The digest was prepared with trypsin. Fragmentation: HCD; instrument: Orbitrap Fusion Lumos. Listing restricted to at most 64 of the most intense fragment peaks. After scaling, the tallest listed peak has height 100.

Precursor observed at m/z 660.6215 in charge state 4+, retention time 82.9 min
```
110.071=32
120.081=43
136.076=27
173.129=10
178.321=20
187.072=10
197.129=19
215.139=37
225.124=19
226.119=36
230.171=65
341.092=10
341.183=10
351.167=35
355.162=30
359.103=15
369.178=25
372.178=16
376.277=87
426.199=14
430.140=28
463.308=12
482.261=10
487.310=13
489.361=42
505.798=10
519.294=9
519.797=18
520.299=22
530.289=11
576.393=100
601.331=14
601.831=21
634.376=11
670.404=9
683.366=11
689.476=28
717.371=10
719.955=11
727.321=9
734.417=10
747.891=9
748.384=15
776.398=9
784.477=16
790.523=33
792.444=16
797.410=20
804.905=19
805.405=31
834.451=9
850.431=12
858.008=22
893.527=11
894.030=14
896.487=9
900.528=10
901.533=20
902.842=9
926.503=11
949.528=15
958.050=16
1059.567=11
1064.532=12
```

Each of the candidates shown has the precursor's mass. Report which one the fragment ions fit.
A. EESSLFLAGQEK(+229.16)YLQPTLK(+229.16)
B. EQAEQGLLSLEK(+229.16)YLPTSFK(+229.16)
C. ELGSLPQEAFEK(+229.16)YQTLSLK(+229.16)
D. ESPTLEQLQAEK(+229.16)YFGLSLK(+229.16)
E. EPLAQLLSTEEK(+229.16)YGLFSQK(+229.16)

Which one? C, ELGSLPQEAFEK(+229.16)YQTLSLK(+229.16). Matched b and y ions stand at 2 for A, 1 for B, 10 for C, 4 for D and 1 for E.

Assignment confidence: 99%
Peak assignments:
y1 376.28
y2 489.36
y3 576.39
y4 689.48
y5 790.52
y8++ 719.96
y9++ 784.48
y10++ 858.01
y11++ 893.53
y12++ 958.05
b2-H2O 225.12
b4-H2O 369.18
b5-H2O 482.26
a2 215.14
int(PQ) 226.12
int(PQE) 355.16
int(PQEA) 426.20
int(EK(+229.16)) 487.31
int(FEK(+229.16)) 634.38
F immonium 120.08
Y immonium 136.08
whole tag 230.17
y11++ iso1 894.03